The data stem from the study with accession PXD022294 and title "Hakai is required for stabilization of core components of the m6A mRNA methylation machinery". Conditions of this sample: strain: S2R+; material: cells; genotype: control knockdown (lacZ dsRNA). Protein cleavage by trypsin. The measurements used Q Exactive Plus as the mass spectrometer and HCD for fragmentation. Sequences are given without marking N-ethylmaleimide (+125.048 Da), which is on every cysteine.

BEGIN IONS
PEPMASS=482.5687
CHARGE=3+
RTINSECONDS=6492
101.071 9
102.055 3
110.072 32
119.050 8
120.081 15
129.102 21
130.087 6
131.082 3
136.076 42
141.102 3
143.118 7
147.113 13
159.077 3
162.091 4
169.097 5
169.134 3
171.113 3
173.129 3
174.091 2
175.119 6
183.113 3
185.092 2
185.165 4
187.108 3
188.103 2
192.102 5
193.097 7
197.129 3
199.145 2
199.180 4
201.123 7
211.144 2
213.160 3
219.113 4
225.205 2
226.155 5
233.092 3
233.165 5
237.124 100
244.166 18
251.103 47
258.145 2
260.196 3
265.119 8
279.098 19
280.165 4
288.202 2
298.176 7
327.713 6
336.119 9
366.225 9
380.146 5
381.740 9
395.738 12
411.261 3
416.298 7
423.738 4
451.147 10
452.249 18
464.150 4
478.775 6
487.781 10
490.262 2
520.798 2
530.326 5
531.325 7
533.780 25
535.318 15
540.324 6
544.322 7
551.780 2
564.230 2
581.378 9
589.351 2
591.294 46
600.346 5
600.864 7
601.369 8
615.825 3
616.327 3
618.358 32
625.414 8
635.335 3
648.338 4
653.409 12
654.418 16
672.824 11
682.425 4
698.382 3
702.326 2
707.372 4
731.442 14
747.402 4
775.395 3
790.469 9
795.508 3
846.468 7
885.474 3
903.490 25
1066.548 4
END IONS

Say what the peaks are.
147.11: y1 | 260.20: y2 | 416.30: y3 | 531.33: y4 | 618.36: y5 | 731.44: y6 | 366.23: y6(2+) | 846.47: y7 | 423.74: y7(2+) | 903.49: y8 | 452.25: y8(2+) | 1066.55: y9 | 533.78: y9(2+) | 591.29: y10(2+) | 672.82: y11(2+) | 265.12: b2 | 380.15: b3 | 129.10: y1-H2O | 130.09: y1-NH3 | 600.35: y5-H2O | 885.47: y8-H2O | 237.12: a2 | 173.13: int. IS-CO | 183.11: int. IS-H2O | 201.12: int. IS | 251.10: int. YD-CO | 279.10: int. YD | 336.12: int. DYG | 451.15: int. DYGD | 136.08: Imm-Y

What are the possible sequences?
TYDYGDISDRLK
Conf.: 0.99

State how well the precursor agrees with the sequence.
Referenced to the computed m/z of 482.5684, the error is +0.6 ppm.

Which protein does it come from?
Polypeptide N-acetylgalactosaminyltransferase 35A (Pgant35A, Q8MVS5), residues 421 to 432.

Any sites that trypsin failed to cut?
missed=1; after R10.